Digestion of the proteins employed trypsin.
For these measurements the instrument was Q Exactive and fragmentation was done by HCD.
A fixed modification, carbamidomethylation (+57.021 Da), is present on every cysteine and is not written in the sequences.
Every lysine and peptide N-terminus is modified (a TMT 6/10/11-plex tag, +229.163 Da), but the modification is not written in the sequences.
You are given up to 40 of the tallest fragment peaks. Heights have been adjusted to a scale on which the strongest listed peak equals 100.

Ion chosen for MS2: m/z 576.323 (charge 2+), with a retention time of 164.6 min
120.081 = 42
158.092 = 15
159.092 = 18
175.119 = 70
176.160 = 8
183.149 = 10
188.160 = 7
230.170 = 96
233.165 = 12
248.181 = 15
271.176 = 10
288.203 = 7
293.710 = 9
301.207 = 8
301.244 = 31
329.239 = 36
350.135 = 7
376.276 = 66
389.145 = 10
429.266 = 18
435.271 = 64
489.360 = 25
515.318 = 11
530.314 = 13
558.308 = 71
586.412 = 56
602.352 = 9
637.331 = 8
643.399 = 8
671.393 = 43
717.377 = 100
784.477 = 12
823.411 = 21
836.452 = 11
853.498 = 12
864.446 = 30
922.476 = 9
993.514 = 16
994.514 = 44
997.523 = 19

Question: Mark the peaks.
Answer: 120.081 imm F, 158.092 y1-NH3, 159.092 imm W, 175.119 y1, 230.170 tag ion, 271.176 y2-NH3, 288.203 y2, 301.244 a1, 329.239 b1, 350.135 int. SDF, 389.145 int. WSD, 435.271 y3, 515.318 b2, 602.352 b3, 637.331 y5, 717.377 b4, 823.411 y6, 836.452 a5, 864.446 b5

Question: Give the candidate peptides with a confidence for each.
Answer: VWSDFLR (99%)

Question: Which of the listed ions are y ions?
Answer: y1, y2, y3, y5 and y6.

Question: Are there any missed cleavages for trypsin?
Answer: There are none.

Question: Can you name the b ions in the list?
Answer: b1, b2, b3, b4 and b5.

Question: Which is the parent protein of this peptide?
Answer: Protein misato homolog 1 (MSTO1, Q9BUK6), residues 163 to 169.